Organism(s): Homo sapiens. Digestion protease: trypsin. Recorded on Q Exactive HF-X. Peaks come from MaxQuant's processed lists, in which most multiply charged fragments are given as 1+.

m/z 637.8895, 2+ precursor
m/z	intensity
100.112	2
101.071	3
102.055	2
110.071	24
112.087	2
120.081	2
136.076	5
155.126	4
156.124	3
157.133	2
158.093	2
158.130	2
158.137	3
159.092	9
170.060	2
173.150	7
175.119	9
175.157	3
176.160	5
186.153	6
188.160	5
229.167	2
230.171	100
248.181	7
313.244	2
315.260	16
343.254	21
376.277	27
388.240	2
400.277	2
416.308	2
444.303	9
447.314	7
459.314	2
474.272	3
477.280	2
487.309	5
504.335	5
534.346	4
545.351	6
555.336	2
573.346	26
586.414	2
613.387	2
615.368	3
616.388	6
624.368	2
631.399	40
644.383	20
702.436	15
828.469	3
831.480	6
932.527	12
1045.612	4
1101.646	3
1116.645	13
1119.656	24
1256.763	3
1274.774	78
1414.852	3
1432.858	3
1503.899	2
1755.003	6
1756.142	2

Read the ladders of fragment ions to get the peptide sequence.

Precursor m/z 637.8895 at 2+ works out to 1273.764 Da neutral mass.

From a start of water plus a proton (19.018), the y ions read from the C-terminal end:
y1 376.277: +357.259 = K(+229.16)
y2 447.314: +71.037 = A
y3 534.346: +87.032 = S
y4 631.399: +97.053 = P
y5 702.436: +71.037 = A
y6 831.480: +129.044 = E
y7 932.527: +101.047 = T
Whole peptide (MH+) minus the last y ion: 342.24 = L/I with the terminal +229.16

b series, read from the N-terminus, starting from a proton (1.007):
b1 343.254: +342.247 = L/I with the terminal +229.16
b2 444.303: +101.049 = T
b3 573.346: +129.043 = E
b4 644.383: +71.037 = A
b6 828.469: +184.086 = maybe P + S; order not shown
The last b ion falls 428.29 short of MH+ minus water, which corresponds to maybe A + K(+229.16); order not shown

[+229.1629]-LTEAPSAK[+229.1629] matches; calculated mass 1273.765 Da. These steps cannot tell L from I.

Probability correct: 0.99
Assigned peaks: 102.055 -> immonium E; 230.171 -> intact tag; 315.260 -> a1; 343.254 -> b1; 376.277 -> y1; 416.308 -> a2; 444.303 -> b2; 447.314 -> y2; 534.346 -> y3; 545.351 -> a3; 555.336 -> b3-H2O; 573.346 -> b3; 613.387 -> y4-H2O; 616.388 -> a4; 631.399 -> y4; 644.383 -> b4; 702.436 -> y5; 828.469 -> b6; 831.480 -> y6; 932.527 -> y7; 1274.774 -> precursor